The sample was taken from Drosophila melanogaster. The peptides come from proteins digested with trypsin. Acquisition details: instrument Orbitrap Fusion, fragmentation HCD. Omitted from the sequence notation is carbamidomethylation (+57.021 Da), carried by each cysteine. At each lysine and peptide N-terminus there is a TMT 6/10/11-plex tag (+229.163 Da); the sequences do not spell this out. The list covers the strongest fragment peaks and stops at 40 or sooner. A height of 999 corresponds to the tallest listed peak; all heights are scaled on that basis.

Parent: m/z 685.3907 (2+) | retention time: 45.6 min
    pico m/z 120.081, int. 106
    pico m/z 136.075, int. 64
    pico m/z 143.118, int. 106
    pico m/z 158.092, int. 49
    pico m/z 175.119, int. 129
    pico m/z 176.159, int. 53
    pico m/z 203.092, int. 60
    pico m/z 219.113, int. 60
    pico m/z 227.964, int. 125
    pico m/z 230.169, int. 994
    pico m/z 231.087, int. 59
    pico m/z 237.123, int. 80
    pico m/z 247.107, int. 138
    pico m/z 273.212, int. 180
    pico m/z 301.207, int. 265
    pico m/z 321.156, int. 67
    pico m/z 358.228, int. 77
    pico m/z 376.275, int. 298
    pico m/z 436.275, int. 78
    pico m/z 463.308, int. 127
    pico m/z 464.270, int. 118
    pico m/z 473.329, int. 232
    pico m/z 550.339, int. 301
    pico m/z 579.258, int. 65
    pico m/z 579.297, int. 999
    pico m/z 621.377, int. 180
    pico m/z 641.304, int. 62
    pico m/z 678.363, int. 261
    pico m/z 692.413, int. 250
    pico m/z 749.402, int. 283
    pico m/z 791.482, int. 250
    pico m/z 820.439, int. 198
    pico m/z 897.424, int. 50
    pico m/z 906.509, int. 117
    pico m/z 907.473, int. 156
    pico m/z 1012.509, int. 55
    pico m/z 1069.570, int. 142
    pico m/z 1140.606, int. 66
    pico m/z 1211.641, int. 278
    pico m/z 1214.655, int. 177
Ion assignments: 136.075 -> Y immonium; 230.169 -> intact tag; 273.212 -> a1; 301.207 -> b1; 376.275 -> y1; 436.275 -> a2; 463.308 -> y2; 464.270 -> b2; 550.339 -> y3; 579.297 -> b3; 621.377 -> y4; 678.363 -> b4; 692.413 -> y5; 749.402 -> b5; 791.482 -> y6; 820.439 -> b6; 906.509 -> y7; 907.473 -> b7; 1069.570 -> y8
ID: AYDVAASSK
ID confidence: almost certain, 99%
Formula: C55[13C]8H102N12[15N]2O19 | Monoisotopic mass: 1368.7655 Da | Precursor error: +1.0 ppm | Cleavages seen: 8 of 8 | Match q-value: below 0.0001 | Protein match: DNA topoisomerase 2 (Top2, P15348) | Species: Drosophila melanogaster | Residues the ladder does not order: none